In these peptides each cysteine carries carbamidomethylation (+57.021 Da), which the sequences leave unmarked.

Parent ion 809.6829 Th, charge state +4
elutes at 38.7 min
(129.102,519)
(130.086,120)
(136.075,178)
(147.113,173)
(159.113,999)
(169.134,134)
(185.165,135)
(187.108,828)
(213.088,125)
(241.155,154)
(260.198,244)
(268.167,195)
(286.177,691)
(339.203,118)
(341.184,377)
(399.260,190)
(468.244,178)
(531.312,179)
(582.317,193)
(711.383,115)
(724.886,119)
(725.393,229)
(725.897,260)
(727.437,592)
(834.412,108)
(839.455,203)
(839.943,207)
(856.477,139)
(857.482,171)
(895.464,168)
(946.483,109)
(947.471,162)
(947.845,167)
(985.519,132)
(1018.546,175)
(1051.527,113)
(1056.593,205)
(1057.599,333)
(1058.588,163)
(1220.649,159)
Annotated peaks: a(2) = 159.113 | b(2) = 187.108 | b(3) = 286.177 | y(7) = 727.437 | y(1)-18 = 129.102 | PDK internal = 341.184 | y(2) = 260.198 | y(10) = 1056.593 | y(8)-17 = 839.455 | b(3)-18 = 268.167 | b(4) = 399.260 | y(5) = 531.312 | immonium Y = 136.075 | PVAAE internal = 468.244 | y(1) = 147.113 | y(8) = 856.477 | PD internal = 213.088 | y(1)-17 = 130.086 | b(14)^2 = 724.886 | PVAA internal = 339.203 | y(26)^3 = 946.483
Putative IDs:
* SVVLMSHLGRPDGVPMPDKYSLEPVAAELK 90%
Modified residues: none; Theoretical neutral mass: 3234.6781 Da; Error: +7.5 ppm; Bonds covered: 10 of 29; Protein: Phosphoglycerate kinase 1 (Pgk1, P09411); Location: 57-86; Residues the ladder does not order: S1-V2, M5-V14, P15-Y20, S21-L22, P24-V25, A26-E28

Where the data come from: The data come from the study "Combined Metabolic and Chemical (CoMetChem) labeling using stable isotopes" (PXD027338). Taxonomy: Mus musculus. Recorded for this sample: strain: RAW 264.7; material: histones from macrophage cell nuclei; extract: acid extraction, chemical acetylation with 13C4,D6-acetic anhydride, tryptic digest; method: nano-LC-MS/MS, Orbitrap, DDA with inclusion list. Enzymatic digestion was performed using trypsin. Fragmentation mode: HCD.